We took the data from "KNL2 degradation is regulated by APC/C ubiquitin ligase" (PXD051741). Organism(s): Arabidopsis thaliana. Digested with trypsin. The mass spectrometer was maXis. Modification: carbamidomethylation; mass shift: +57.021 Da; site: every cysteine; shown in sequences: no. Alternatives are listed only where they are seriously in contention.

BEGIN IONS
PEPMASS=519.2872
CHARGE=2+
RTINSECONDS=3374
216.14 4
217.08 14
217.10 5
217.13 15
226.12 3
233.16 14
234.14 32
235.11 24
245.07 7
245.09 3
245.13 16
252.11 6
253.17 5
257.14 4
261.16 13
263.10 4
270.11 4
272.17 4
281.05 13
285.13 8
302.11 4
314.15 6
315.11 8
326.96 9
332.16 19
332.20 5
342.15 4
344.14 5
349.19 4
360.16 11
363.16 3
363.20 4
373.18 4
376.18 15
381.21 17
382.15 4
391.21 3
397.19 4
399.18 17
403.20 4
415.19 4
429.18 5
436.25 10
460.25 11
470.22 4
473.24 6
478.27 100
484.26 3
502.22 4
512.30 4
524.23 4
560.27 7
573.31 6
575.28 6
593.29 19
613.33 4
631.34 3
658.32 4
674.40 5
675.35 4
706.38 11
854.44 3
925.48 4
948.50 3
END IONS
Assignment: LAFIDPFSK
Certainty: high
Lower-ranked matches: n/a
Formula: C51H76N10O13 | Mass error: +0.5 ppm | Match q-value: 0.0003 | Observed mass: 1036.560 Da
Peak annotations:
478.27 → y(4)
234.14 → y(2)
593.29 → y(5)
332.16 → internal PFS
381.21 → y(3)
376.18 → internal FID
706.38 → y(6)
460.25 → y(4)-18
360.16 → internal DPF
314.15 → internal PFS-18
575.28 → y(5)-18
473.24 → internal FIDP
332.20 → b(3)
363.20 → y(3)-18
216.14 → y(2)-18